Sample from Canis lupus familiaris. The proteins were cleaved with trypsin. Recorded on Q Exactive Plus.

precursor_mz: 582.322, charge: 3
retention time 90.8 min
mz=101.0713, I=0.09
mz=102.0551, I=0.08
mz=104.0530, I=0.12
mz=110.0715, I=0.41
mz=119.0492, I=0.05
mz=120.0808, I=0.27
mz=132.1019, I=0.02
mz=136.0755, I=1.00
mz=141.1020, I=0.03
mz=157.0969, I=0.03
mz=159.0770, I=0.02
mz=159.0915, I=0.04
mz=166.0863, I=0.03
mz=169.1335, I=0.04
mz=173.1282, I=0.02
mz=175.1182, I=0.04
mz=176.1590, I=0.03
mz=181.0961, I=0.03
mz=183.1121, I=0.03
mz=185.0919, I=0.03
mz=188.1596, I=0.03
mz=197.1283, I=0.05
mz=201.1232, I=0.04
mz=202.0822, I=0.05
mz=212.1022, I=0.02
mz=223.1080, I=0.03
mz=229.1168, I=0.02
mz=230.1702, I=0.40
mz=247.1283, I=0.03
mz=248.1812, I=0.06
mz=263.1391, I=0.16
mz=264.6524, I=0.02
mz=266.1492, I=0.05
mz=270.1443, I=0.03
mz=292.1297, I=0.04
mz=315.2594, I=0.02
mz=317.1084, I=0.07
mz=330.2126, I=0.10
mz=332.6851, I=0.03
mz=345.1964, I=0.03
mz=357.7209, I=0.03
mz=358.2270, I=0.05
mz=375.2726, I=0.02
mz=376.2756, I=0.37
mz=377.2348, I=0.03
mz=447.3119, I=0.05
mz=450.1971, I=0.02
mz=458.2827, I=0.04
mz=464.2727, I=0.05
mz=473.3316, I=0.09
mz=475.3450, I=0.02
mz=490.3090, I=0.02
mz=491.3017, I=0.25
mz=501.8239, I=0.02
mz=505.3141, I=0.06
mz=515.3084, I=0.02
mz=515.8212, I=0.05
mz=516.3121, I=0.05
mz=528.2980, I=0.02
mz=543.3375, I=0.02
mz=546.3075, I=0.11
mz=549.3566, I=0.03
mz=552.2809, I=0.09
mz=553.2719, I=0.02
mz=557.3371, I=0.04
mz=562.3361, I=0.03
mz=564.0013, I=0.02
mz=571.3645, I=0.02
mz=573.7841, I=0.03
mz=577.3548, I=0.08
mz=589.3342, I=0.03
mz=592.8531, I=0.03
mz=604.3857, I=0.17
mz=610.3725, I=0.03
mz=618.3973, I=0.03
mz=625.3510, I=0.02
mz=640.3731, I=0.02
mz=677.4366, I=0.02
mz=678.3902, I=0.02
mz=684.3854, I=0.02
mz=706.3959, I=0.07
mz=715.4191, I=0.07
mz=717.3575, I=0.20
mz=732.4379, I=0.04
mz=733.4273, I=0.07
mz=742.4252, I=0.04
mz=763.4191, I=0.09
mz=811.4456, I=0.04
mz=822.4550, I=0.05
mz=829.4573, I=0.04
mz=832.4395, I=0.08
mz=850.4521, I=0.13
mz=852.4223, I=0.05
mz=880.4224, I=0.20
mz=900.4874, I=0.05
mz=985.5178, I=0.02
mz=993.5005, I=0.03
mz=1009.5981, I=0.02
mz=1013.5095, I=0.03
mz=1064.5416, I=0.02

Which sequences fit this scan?
(tmt)-FSIEGSYQLDK(tmt)
Conf.: 99%

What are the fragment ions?
376.2756: y1, 491.3017: y2, 604.3857: y3, 732.4379: y4, 377.2348: b1, 464.2727: b2, 577.3548: b3, 706.3959: b4, 763.4191: b5, 850.4521: b6, 1013.5095: b7, 715.4191: y4-NH3, 357.7209: y4-H2O 2+, 832.4395: b6-H2O, 549.3566: a3, 822.4550: a6, 985.5178: a7, 101.0713: immonium Q, 102.0551: immonium E, 120.0808: immonium F, 136.0755: immonium Y, 230.1702: cleaved tag

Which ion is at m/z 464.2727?
m/z 464.2727, ion b2, the first 2 residues (FS), charge 1+.